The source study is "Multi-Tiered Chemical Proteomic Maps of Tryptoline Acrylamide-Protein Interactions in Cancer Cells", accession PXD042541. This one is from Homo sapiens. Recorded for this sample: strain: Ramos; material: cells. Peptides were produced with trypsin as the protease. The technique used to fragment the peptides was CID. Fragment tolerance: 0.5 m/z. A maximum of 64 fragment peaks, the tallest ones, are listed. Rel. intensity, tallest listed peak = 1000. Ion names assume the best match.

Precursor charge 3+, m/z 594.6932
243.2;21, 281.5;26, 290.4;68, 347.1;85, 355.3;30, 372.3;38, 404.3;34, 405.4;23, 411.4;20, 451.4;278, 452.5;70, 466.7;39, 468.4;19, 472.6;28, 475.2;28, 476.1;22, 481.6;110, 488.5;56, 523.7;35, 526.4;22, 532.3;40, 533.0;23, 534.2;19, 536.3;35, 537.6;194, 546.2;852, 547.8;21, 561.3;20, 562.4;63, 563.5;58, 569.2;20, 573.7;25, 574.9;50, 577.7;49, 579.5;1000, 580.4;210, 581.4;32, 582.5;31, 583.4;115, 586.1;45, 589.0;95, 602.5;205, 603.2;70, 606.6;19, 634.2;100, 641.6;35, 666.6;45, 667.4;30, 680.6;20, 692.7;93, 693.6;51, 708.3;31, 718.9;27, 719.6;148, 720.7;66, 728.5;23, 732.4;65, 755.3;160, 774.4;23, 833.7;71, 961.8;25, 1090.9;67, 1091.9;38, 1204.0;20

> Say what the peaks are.
451.4: y1; 579.5: y2; 692.7: y3; 347.1: y3++; 404.3: b1; 606.6: b3; 719.6: b4; 833.7: b5; 961.8: b6; 481.6: b6++; 1090.9: b7; 546.2: b7++; 1204.0: b8; 602.5: b8++; 666.6: b9++; 452.5: y1 isotope; 580.4: y2 isotope; 693.6: y3 isotope; 720.7: b4 isotope; 1091.9: b7 isotope

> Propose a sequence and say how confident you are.
[+304.2071]-VTTINQEIQK[+304.2071] - high